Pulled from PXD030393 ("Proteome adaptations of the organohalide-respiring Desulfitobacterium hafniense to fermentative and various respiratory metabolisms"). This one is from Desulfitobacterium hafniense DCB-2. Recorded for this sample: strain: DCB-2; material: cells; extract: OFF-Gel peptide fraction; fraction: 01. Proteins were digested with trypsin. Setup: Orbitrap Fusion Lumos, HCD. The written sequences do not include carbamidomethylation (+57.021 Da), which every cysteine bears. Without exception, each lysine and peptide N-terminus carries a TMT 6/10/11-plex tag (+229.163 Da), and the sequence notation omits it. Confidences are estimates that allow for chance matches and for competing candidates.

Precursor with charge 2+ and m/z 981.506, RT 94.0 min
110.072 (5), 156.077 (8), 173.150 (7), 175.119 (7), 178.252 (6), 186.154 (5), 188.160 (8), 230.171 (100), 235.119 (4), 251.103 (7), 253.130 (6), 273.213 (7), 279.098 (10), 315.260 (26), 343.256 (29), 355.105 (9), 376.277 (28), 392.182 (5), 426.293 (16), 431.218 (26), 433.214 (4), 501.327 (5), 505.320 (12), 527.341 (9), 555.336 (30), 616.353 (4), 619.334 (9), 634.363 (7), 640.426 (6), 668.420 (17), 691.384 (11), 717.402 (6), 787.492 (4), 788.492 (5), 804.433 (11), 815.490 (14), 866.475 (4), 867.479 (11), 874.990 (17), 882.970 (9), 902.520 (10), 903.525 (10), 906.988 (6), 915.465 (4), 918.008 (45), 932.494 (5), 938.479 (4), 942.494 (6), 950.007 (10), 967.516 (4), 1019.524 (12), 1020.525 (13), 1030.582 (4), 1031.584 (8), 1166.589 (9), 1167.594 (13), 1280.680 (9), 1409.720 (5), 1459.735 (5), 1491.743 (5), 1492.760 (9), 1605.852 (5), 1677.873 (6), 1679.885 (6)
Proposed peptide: LM[+15.9949]ELFSQSM[+15.9949]EEK (good)
Modifications: oxidation on M2 and oxidation on M9
Theoretical neutral mass: 1960.9891 Da
Intensity explained: 53%
Precursor neutral mass: 1960.997 Da
Annotated peaks:
  376.277 y1
  505.320 y2
  634.363 y3
  343.256 b1
  619.334 b3
  616.353 y3-H2O
  717.402 y4-CH4SO
  804.433 y5-CH4SO
  932.494 y6-CH4SO
  1019.524 y7-CH4SO
  1166.589 y8-CH4SO
  426.293 b2-CH4SO
  555.336 b3-CH4SO
  668.420 b4-CH4SO
  815.490 b5-CH4SO
  902.520 b6-CH4SO
  1030.582 b7-CH4SO
  315.260 a1
  230.171 intact tag
  903.525 b6-CH4SO isotope
  1020.525 y7-CH4SO isotope
  1167.594 y8-CH4SO isotope